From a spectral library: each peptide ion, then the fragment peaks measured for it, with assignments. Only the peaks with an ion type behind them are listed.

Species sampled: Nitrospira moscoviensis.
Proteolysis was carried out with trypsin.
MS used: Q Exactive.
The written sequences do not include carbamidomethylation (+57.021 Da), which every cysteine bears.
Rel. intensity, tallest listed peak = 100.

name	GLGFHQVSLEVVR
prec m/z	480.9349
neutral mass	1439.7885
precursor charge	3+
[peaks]
143.117;100.0 [a2]
110.071;54.8 [imm(H)]
175.118;36.0 [y1]
801.479;27.4 [y7]
502.294;26.4 [y4]
120.081;20.7 [imm(F)]
342.154;19.7 [int(GFH)]
702.405;17.6 [y6]
929.526;16.2 [y8]
173.128;15.5 [int(SL-CO)]
615.377;14.6 [y5]
373.255;14.1 [y3]
266.124;13.8 [int(HQ)]
470.213;11.3 [int(GFHQ)]
257.160;9.6 [y2-NH3]
171.112;8.5 [b2]
274.186;8.4 [y2]
533.798;7.2 [y9(2+)]
101.071;5.7 [imm(Q)]
201.123;5.5 [int(SL)]
$$$$
Confidence: almost certain